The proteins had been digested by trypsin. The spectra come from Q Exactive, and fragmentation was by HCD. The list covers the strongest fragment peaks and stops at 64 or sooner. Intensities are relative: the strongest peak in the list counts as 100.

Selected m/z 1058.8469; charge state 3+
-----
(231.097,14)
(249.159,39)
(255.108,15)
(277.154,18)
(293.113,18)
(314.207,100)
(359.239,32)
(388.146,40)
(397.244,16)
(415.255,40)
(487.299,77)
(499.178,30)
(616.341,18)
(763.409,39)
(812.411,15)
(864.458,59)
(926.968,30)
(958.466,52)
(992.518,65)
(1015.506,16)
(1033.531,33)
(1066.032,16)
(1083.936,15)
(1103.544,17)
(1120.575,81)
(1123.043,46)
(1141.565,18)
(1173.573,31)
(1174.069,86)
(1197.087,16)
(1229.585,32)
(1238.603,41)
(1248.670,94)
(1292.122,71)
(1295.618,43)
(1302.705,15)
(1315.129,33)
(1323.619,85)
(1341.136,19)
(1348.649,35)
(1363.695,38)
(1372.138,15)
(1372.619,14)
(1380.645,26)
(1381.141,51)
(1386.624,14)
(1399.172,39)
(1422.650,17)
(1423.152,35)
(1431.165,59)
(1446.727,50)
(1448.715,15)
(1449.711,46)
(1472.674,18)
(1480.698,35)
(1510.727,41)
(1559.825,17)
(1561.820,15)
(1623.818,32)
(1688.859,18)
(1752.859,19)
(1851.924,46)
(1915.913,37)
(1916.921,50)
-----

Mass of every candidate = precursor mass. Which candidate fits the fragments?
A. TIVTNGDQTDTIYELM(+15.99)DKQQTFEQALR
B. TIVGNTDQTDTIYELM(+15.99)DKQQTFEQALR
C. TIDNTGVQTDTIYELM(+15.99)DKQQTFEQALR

(A)
For the b and y ions, the match counts are 23 for A, 21 for B and 19 for C.

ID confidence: 99%
Peak labels: {"b3": 314.207, "y10": 1248.670, "y22²⁺": 1323.619, "y9": 1120.575, "y4": 487.299, "y8": 992.518, "y24²⁺": 1431.165, "y7": 864.458, "y15²⁺": 958.466, "y23²⁺ isotope": 1381.141, "y15 isotope": 1916.921, "y12-CH4SO": 1446.727, "y18²⁺": 1123.043, "y15-CH4SO": 1851.924, "y12": 1510.727, "b4": 415.255, "int(TNGD)": 388.146, "y24-CH4SO²⁺": 1399.172, "y6": 763.409, "int(IY-CO)": 249.159, "y11": 1363.695, "y15": 1915.913, "y23-CH4SO²⁺": 1348.649, "y25²⁺": 1480.698, "y3": 359.239, "y13": 1623.818, "y19²⁺": 1173.573, "y23²⁺": 1380.645, "y14": 1752.859, "y14-CH4SO": 1688.859, "int(IY)": 277.154, "int(YE)": 293.113, "y5": 616.341, "y19-CH4SO²⁺": 1141.565, "y13-CH4SO": 1559.825, "y9-NH3": 1103.544, "b4-H2O": 397.244, "y23-NH3²⁺": 1372.138, "y13²⁺": 812.411}